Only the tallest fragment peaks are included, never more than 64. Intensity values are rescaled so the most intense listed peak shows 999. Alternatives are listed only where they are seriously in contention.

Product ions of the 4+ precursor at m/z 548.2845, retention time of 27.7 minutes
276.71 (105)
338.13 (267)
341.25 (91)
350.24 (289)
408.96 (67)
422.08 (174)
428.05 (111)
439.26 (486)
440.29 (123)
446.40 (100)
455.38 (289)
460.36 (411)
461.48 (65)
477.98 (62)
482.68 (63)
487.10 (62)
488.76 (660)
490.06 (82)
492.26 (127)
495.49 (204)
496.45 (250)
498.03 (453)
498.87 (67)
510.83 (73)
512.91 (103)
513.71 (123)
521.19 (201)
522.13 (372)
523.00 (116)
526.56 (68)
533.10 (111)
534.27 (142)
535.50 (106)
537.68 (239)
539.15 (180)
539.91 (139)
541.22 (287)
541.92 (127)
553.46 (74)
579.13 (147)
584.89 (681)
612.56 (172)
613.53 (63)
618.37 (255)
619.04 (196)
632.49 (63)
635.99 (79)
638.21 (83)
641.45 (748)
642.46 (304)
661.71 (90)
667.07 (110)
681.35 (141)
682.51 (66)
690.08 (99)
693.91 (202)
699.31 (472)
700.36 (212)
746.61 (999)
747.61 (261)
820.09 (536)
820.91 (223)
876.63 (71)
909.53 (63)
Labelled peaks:
y_2	338.13
y_3	439.26
y_4++	276.71
y_5	699.31
y_5++	350.24
y_7	909.53
y_7++	455.38
b_12++	641.45
b_13++	690.08
b_14++	746.61
b_14+++	498.03
b_15++	820.09
b_16++	876.63
b_16+++	584.89
b_10-H2O++	553.46
b_12-H2O++	632.49
b_13+++ or b_4-H2O	460.36
y_9++ or y_4-H2O	534.27
y_3 M+1	440.29
y_5 M+1	700.36
Peptide matches:
1. IKHVDAC(+57.02)NANTGPIFLTYR (99%)
Calculated mass: 2189.1052 Da
Measured neutral mass: 2189.109 Da

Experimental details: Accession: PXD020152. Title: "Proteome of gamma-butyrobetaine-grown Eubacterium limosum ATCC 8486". The sample under study is from Eubacterium limosum. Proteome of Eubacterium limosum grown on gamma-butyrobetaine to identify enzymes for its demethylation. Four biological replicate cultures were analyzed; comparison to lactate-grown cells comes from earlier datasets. Conditions of this sample: strain: ATCC 8486; genome: CP019962.1; material: cells; treatment: gamma-butyrobetaine as growth substrate; dose: 50 mM; medium: defined anaerobic low salt medium. Peptides were generated by digestion with trypsin. For these measurements the instrument was Orbitrap Fusion. MS2 resolution: low (0.5 m/z tolerance).